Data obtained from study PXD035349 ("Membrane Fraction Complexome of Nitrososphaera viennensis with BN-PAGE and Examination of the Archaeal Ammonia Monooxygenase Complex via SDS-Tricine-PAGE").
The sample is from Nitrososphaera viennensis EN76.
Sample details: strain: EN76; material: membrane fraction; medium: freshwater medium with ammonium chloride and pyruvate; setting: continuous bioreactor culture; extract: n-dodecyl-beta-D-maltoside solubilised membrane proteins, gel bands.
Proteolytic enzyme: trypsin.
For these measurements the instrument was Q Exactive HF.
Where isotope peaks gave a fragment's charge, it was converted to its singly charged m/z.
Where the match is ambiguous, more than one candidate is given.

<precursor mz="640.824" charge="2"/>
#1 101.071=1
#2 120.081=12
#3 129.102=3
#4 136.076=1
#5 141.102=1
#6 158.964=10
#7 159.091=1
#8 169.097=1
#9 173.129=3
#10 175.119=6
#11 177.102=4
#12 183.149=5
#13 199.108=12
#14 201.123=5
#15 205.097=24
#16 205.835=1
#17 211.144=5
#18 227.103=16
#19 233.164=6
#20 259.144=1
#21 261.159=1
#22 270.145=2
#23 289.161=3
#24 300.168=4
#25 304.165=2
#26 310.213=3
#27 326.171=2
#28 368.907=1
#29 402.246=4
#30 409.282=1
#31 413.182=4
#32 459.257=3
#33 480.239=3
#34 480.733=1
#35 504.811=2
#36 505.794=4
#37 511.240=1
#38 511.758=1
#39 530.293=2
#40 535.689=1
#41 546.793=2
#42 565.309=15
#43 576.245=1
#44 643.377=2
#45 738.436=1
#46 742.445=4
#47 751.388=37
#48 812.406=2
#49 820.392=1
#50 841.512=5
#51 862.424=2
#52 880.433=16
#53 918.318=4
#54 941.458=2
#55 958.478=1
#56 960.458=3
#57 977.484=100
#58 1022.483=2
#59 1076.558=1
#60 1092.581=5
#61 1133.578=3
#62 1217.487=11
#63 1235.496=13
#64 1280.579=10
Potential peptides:
#1 FGVPEWYLNR (firm, 99%)
PTMs: none
Molecular formula: C62H85N15O15
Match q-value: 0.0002
Protein: Small ribosomal subunit protein uS13 (rps13p, A0A060HPB0)
Protein's organism: Nitrososphaera viennensis
Observed mass: 1279.633 Da
Stretches of unproven order: none
Marked peaks:
120.081	immonium F
136.076	immonium Y
159.091	immonium W
175.119	y1
177.102	a2
199.108	internal PE-CO
205.097	b2
227.103	internal PE
289.161	y2
304.165	b3
326.171	internal VPE
402.246	y3
413.182	internal PEW
480.239	y7-H2O²⁺
480.733	y7-NH3²⁺
565.309	y4
576.245	internal PEWY
751.388	y5
862.424	y6-H2O
880.433	y6
960.458	y7-NH3
977.484	y7
1076.558	y8
1133.578	y9